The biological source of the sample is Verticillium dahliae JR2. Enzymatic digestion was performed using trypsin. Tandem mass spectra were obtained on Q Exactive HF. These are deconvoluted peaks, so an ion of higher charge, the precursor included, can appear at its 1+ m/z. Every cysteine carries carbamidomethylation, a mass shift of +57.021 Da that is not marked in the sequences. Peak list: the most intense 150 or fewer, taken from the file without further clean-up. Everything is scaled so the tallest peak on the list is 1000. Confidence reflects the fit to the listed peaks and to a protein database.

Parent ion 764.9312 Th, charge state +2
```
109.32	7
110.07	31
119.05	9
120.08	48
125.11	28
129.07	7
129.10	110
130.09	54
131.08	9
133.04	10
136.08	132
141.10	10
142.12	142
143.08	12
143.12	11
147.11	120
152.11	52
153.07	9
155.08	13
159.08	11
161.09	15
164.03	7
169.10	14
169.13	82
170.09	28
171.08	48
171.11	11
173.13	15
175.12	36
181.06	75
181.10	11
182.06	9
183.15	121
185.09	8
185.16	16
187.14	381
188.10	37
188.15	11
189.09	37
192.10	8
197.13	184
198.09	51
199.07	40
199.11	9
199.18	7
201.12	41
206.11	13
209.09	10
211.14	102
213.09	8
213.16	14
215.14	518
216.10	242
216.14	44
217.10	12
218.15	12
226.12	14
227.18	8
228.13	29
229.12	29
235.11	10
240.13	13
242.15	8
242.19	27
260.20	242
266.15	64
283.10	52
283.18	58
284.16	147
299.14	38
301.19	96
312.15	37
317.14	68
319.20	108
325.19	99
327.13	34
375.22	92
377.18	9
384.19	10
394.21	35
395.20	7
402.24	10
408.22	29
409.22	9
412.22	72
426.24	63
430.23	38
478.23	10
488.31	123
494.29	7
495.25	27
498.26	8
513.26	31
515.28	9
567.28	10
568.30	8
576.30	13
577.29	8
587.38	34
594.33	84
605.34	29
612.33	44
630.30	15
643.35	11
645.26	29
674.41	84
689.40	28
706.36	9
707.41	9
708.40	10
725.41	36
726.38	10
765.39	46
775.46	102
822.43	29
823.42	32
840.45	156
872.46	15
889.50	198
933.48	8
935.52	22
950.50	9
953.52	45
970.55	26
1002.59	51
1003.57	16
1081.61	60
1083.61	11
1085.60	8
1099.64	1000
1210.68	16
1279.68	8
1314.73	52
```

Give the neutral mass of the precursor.
1527.848 Da, from (m/z − 1.00728) × 2.

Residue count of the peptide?
14 residues long.

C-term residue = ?
Residue: lysine (K).

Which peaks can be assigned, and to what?
y1 at 147.11, y2 at 260.20, y3 at 375.22, y4 at 488.31, y5 at 587.38, y6 at 674.41, y7 at 775.46, y8 at 889.50, y9 at 1002.59, y10 at 1099.64, y12 at 1314.73, y13 2+ at 708.40, b2 at 215.14, b4 at 430.23, y1-H2O at 129.10, y1-NH3 at 130.09, y2-H2O at 242.19, y11-NH3 at 1210.68, y11-H2O 2+ at 605.34, b2-H2O at 197.13, b3-H2O at 284.16, b4-H2O at 412.22, a2 at 187.14, a4 at 402.24, internal-TS-CO at 161.09, internal-TS-H2O at 171.08, internal-PL-CO at 183.15, internal-VL-CO at 185.16, internal-SQ-CO at 188.10, internal-TS at 189.09, internal-SQ-H2O at 198.09, internal-LD-CO at 201.12, internal-PL at 211.14, internal-VL at 213.16, internal-SQ at 216.10, internal-QP at 226.12, internal-LN at 228.13, internal-LD at 229.12, internal-TSQ-H2O at 299.14, internal-TSQ at 317.14, internal-PLN at 325.19, internal-SQPL at 426.24, internal-PLNTS at 513.26, internal-PLNTSV at 612.33, a2 isotope at 188.15, b2 isotope at 216.14, internal-SQ isotope at 217.10

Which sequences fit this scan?
LTSQPLNTSVLDLK, 0.99

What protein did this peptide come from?
Ubiquitin-like domain-containing protein (BJF96_g243, A0AA44WSP1), residues 78 to 91; it is shared, with other genes numbering 1.

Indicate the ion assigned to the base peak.
The peak at m/z 1099.64 is y10: the last 10 residues (PLNTSVLDLK), charge 1+.

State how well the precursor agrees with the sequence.
The error is -1.9 ppm relative to the theoretical m/z of 764.9327.